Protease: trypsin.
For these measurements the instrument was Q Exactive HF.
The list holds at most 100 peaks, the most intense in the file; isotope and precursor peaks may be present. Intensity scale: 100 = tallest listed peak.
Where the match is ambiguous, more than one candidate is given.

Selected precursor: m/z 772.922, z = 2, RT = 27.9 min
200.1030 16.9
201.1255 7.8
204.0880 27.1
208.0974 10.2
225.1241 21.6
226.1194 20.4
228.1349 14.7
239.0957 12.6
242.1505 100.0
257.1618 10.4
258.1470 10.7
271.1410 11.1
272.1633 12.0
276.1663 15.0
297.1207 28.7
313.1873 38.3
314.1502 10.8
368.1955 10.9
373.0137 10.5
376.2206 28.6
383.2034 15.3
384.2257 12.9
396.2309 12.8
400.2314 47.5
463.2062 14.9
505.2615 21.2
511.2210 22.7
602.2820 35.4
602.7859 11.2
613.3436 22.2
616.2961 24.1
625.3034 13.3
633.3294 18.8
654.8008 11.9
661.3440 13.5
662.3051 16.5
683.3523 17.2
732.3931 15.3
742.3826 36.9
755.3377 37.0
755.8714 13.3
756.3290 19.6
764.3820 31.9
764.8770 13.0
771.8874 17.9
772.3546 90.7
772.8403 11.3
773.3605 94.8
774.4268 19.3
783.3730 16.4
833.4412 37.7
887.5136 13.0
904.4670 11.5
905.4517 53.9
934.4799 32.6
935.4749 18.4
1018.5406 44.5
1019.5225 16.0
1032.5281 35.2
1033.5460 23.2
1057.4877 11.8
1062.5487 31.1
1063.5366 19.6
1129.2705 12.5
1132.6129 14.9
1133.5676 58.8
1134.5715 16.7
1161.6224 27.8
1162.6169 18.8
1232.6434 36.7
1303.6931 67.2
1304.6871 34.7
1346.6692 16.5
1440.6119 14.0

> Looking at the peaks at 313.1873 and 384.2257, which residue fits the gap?
The distance between the peaks is 71.0384, which fits the residue mass of alanine (A), 71.0371.

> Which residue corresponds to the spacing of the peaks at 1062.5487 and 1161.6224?
The interval measures 99.0737 and matches valine (V), residue mass 99.0684.

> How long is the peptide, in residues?
14 residues.

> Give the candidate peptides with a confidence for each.
  LQAAVQTTVQETQK 99%

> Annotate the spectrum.
225.1241 b(2)-NH3; 242.1505 b(2); 257.1618 y(2)-H2O; 258.1470 y(2)-NH3; 271.1410 int. QAA; 313.1873 b(3); 376.2206 y(3); 384.2257 b(4); 505.2615 y(4); 616.2961 y(5)-NH3; 633.3294 y(5); 732.3931 y(6); 833.4412 y(7); 934.4799 y(8); 935.4749 y(8) 13C; 1062.5487 y(9); 1161.6224 y(10); 1162.6169 y(10) 13C; 1232.6434 y(11); 1303.6931 y(12); 1304.6871 y(12) 13C

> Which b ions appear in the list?
b2, b3 and b4.